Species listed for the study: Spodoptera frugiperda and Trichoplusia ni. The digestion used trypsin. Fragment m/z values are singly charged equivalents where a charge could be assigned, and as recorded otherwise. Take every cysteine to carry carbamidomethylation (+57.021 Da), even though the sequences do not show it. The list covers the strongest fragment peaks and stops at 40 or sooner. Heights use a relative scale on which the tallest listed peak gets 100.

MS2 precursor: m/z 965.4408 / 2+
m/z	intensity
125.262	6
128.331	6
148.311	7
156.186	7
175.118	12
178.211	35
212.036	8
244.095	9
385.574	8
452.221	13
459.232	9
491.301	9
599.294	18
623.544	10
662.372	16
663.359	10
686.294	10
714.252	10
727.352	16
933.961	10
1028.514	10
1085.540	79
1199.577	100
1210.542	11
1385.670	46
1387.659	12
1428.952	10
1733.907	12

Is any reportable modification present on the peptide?
Negative.

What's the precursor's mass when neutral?
1928.867 Da, found by subtracting 1.00728 from the m/z and multiplying the difference by 2.

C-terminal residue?
R, arginine.

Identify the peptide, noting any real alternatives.
ATENEWNGSTLQFYNR
ID confidence: near certain, 99%

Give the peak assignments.
175.12,y1
452.22,y3
599.29,y4
727.35,y5
1028.51,y8
1085.54,y9
1199.58,y10
1385.67,y11

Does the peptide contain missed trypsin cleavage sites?
No missed cleavages.